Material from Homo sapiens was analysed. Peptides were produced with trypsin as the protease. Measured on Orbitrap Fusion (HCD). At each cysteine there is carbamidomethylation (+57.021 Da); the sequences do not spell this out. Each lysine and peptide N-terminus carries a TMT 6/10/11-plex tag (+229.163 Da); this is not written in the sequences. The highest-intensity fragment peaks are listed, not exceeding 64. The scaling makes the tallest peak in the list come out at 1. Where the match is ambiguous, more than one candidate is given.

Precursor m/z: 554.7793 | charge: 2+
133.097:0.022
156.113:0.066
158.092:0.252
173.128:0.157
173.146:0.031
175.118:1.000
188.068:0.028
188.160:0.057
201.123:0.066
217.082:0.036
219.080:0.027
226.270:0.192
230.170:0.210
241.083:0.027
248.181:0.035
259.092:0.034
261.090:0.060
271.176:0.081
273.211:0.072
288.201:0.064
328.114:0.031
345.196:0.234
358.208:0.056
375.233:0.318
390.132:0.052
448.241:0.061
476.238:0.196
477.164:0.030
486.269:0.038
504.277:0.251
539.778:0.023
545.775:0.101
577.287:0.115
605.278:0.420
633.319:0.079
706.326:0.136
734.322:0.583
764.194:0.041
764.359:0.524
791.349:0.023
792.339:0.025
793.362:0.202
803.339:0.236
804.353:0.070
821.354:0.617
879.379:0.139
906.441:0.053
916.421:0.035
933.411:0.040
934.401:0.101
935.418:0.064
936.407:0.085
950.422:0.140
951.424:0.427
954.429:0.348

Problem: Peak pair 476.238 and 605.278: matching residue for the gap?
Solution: Observed difference: 129.040. Matching residue: glutamate (E). Residue mass: 129.043.

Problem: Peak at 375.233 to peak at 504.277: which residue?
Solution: It works out to 129.044, which fits glutamate (E) (residue mass 129.043).

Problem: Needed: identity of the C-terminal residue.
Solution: That is arginine (R).

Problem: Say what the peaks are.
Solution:
* 158.092 = y1-NH3
* 173.128 = SI-CO internal
* 175.118 = y1
* 201.123 = SI internal
* 217.082 = ES internal
* 230.170 = tag ion
* 241.083 = EE-H2O internal
* 259.092 = EE internal
* 261.090 = ME internal
* 271.176 = y2-NH3
* 288.201 = y2
* 345.196 = b1
* 358.208 = y3-NH3
* 375.233 = y3
* 390.132 = MEE internal
* 448.241 = a2
* 476.238 = b2
* 477.164 = MEES internal
* 486.269 = y4-H2O
* 504.277 = y4
* 545.775 = prec-H2O++
* 577.287 = a3
* 605.278 = b3
* 633.319 = y5
* 706.326 = a4
* 734.322 = b4
* 764.359 = y6
* 793.362 = a5
* 803.339 = b5-H2O
* 821.354 = b5
* 916.421 = b6-H2O

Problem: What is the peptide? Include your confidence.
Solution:
1. DMEESIR (prob. 99%)

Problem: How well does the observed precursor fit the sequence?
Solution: Calculated m/z 554.7789 implies an error of +0.7 ppm.

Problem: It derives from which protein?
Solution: Glucosidase 2 subunit beta (PRKCSH, P14314), residues 386 to 392.